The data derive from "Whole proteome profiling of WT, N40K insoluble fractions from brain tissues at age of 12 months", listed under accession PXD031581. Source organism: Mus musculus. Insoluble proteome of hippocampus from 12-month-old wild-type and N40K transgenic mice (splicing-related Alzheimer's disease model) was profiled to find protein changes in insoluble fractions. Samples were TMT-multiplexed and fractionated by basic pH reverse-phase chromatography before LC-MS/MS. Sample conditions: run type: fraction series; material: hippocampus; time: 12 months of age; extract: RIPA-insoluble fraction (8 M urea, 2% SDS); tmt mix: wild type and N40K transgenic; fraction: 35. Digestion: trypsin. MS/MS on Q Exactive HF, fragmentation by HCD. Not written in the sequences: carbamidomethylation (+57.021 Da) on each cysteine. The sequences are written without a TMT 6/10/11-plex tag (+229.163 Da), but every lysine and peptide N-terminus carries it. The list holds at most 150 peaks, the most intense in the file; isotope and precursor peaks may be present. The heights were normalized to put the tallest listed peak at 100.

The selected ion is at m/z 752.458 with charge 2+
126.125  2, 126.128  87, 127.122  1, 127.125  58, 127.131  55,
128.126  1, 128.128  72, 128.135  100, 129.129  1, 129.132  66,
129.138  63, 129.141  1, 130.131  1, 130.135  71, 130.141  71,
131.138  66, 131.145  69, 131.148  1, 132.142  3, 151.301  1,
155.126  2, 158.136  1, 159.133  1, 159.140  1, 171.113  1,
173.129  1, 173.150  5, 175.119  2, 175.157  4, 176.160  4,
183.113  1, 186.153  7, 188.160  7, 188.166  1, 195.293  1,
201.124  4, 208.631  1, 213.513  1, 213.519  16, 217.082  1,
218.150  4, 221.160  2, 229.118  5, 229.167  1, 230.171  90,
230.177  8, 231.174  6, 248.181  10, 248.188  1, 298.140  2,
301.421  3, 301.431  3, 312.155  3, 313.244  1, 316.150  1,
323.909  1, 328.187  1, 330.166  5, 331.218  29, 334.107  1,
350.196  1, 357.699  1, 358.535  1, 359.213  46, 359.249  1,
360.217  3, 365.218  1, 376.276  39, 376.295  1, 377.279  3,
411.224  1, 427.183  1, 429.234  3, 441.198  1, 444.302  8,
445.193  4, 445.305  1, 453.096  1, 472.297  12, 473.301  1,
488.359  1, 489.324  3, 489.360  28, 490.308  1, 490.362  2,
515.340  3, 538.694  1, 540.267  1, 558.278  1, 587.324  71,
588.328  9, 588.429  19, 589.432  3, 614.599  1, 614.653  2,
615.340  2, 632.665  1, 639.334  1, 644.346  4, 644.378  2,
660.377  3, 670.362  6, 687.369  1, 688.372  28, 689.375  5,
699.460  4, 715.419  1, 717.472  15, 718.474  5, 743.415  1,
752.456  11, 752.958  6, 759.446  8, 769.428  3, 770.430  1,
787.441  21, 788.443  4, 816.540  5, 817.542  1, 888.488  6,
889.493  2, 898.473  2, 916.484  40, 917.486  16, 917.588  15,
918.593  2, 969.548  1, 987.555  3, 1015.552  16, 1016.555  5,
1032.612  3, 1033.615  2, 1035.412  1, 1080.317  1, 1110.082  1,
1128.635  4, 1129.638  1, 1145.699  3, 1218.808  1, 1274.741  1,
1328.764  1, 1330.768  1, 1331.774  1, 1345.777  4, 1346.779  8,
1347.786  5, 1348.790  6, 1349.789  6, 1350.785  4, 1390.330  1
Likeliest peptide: ELDTVEVLK
Chance of being right: 0.99
Could also be: -
Mods: only the fixed ones | Elemental formula: C62[13C]8H120N12[15N]2O21 | Intensity explained: 90% | Cleavages seen: 8 of 8 | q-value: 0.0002 | Source protein: Nischarin (Nisch, Q80TM9) | Order taken from the database: none
Fragment ions: 376.276 (y1), 489.360 (y2), 588.429 (y3), 717.472 (y4), 816.540 (y5), 917.588 (y6), 1032.612 (y7), 1145.699 (y8), 359.213 (b1), 472.297 (b2), 587.324 (b3), 688.372 (b4), 787.441 (b5), 916.484 (b6), 1015.552 (b7), 1128.635 (b8), 359.249 (y1-NH3), 699.460 (y4-H2O), 670.362 (b4-H2O), 769.428 (b5-H2O), 898.473 (b6-H2O), 331.218 (a1), 444.302 (a2), 660.377 (a4), 759.446 (a5), 888.488 (a6), 987.555 (a7), 752.456 (precursor^2), 173.129 (internal TV-CO), 183.113 (internal TV-H2O), 201.124 (internal TV), 217.082 (internal DT), 229.118 (internal LD), 298.140 (internal DTV-H2O), 312.155 (internal LDT-H2O), 316.150 (internal DTV), 328.187 (internal VEV), 330.166 (internal LDT), 429.234 (internal LDTV), 445.193 (internal DTVE), 230.171 (cleaved tag), 126.125 (reporter ion), 126.128 (reporter ion), 127.122 (reporter ion), 127.125 (reporter ion), 127.131 (reporter ion), 128.126 (reporter ion), 128.128 (reporter ion), 128.135 (reporter ion), 129.129 (reporter ion), 129.132 (reporter ion), 129.138 (reporter ion), 129.141 (reporter ion), 130.131 (reporter ion), 130.135 (reporter ion), 130.141 (reporter ion), 131.138 (reporter ion), 131.145 (reporter ion), 131.148 (reporter ion), 132.142 (reporter ion iso1), 231.174 (cleaved tag iso1), 360.217 (b1 iso1), 377.279 (y1 iso1), 445.305 (a2 iso1), 473.301 (b2 iso1), 490.362 (y2 iso1), 588.328 (b3 iso1), 589.432 (y3 iso1), 689.375 (b4 iso1), 718.474 (y4 iso1), 752.958 (precursor^2 iso1), 770.430 (b5-H2O iso1), 788.443 (b5 iso1), 817.542 (y5 iso1), 889.493 (a6 iso1), 917.486 (b6 iso1), 918.593 (y6 iso1), 1016.555 (b7 iso1), 1033.615 (y7 iso1), 1129.638 (b8 iso1)